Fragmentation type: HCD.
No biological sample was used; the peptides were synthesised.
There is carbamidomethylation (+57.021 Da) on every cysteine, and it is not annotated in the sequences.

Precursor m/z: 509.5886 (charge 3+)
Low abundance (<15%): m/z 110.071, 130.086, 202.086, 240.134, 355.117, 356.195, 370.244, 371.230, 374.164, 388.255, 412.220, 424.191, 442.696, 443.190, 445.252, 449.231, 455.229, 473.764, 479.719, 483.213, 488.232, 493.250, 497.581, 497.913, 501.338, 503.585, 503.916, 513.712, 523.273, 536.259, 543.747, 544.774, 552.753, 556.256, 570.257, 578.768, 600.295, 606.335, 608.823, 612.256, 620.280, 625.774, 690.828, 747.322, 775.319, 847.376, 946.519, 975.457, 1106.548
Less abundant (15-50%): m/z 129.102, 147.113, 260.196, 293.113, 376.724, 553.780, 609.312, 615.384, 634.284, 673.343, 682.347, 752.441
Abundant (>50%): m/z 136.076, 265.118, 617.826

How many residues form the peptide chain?
12 residues.

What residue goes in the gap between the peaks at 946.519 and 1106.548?
A gap of 160.029 fits cysteine (C) with carbamidomethylation, residue mass 160.031.

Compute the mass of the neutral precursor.
The neutral mass is 1525.744 Da, from (m/z − 1.00728) × 3.

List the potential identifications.
YEKCGHHNLQLK, probability 99%

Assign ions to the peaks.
{"H immonium": 110.071, "y1-H2O": 129.102, "y1-NH3": 130.086, "Y immonium": 136.076, "y1": 147.113, "y2": 260.196, "a2": 265.118, "b2": 293.113, "int CGH": 355.117, "int NLQ": 356.195, "y3-H2O": 370.244, "y3-NH3": 371.230, "y6^2+": 376.724, "y3": 388.255, "y10^3+": 412.220, "y7^2+": 445.252, "y8^2+": 473.764, "int KCGH": 483.213, "int HNLQ": 493.250, "y4": 501.338, "precursor-H2O^3+": 503.585, "precursor-NH3^3+": 503.916, "b8^2+": 513.712, "y9^2+": 553.780, "b9^2+": 570.257, "y10-NH3^2+": 609.312, "y5": 615.384, "y10^2+": 617.826, "b10-NH3^2+": 625.774, "b10^2+": 634.284, "y11-H2O^2+": 673.343, "y11^2+": 682.347, "b11^2+": 690.828, "a6": 747.322, "y6": 752.441, "b6": 775.319, "y8": 946.519, "y9": 1106.548}